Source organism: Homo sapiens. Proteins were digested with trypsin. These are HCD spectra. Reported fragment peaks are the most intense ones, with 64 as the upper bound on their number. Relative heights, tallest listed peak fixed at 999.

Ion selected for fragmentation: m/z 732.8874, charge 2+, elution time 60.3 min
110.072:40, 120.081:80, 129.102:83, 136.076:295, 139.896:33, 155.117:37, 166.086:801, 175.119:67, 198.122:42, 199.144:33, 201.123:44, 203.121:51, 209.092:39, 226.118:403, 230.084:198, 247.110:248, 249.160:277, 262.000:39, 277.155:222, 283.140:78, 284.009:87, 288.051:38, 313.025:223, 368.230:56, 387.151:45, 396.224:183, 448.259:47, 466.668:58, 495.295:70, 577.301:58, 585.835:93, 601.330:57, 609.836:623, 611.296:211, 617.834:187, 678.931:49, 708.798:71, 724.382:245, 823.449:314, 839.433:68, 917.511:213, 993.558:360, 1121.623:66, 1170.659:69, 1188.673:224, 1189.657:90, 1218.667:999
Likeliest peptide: VM(ox)PQGLVISFAMR
Assignment confidence: 99%
Modifications: oxidation on M2
Mass error: -1.8 ppm
Bonds covered: 7 of 12
Taxon: Homo sapiens
Precursor neutral mass: 1463.760 Da
Residues the ladder does not order: V1-M2, G5-L6, S9-M12
Annotated peaks: [(120.08, "immonium F"), (175.12, "y1"), (198.12, "internal PQ-CO"), (201.12, "internal IS"), (226.12, "internal PQ"), (247.11, "b2"), (283.14, "internal PQG"), (396.22, "internal PQGL"), (495.30, "internal PQGLV"), (601.33, "y11-NH3++"), (609.84, "y11++"), (611.30, "y5"), (724.38, "y6"), (823.45, "y7"), (993.56, "y9"), (1121.62, "y10"), (1218.67, "y11")]